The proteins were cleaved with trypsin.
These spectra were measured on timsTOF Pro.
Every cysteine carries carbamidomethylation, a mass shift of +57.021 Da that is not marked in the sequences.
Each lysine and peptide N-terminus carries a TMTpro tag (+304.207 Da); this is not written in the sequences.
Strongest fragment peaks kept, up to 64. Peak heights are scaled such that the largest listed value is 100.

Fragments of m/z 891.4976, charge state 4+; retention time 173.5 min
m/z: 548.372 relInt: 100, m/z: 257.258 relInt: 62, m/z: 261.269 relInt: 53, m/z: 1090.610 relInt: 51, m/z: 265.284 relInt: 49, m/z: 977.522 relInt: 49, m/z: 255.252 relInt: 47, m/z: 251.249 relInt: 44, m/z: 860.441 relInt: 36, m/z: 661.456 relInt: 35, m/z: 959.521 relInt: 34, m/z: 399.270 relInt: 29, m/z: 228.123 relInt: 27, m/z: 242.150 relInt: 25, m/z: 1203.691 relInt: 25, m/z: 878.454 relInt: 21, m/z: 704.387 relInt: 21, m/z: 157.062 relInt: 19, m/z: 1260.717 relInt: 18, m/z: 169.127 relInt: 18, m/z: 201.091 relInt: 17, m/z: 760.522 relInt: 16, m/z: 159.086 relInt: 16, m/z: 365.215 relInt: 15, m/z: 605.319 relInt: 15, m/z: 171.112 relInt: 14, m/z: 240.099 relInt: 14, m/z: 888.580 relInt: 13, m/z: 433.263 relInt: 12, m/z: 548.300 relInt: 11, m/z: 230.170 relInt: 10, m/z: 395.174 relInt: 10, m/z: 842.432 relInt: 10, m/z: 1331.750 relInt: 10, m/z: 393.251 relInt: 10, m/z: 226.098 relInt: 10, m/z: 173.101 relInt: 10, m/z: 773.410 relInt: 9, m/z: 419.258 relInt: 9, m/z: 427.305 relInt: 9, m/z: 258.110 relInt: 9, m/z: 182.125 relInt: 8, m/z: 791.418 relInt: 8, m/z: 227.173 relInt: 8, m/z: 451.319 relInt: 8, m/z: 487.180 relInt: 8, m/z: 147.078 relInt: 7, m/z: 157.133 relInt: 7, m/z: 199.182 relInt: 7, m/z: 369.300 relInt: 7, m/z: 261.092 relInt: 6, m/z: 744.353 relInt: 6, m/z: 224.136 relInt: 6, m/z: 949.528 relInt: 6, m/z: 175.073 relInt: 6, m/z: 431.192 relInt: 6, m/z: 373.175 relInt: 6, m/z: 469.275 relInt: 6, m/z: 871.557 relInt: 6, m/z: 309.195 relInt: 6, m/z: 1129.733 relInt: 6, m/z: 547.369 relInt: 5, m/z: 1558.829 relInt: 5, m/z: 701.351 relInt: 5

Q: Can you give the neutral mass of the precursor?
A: Result 3561.961 Da; calc: (m/z − 1.00728) × 4.

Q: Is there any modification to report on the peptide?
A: No, none to report.

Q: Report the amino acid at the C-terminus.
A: Lysine [K].

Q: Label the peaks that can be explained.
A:
451.319: y_1 +K
548.372: y_2 +P
661.456: y_3 +L
760.522: y_4 +V
888.580: y_5 +Q
1129.733: y_8 +GAI
419.258: b_1 +N
548.300: b_2 +E
605.319: b_3 +G
704.387: b_4 +V
791.418: b_5 +S
878.454: b_6 +S
977.522: b_7 +V
1090.610: b_8 +L
1203.691: b_9 +L
1260.717: b_10 +G
1331.750: b_11 +A
871.557: y_5-NH3
773.410: b_5-H2O
860.441: b_6-H2O
959.521: b_7-H2O
1558.829: b_14-H2O
949.528: a_7
147.078: internal SS-CO
157.062: internal SS-H2O
171.112: internal LG
175.073: internal SS
199.182: internal LL-CO
227.173: internal LL
240.099: internal EQ-H2O
242.150: internal QL
258.110: internal EQ
261.092: internal ME

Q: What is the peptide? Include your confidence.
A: NEGVSSVLLGASSAEQLMENIGAIQVLPK
Chance of being right: 0.99

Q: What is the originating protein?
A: Voltage-gated potassium channel subunit beta-2 (Kcnab2, A0A9J7JEV2), residues 365 to 393; it is shared, with other genes numbering 1.

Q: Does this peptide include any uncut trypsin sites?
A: None were missed.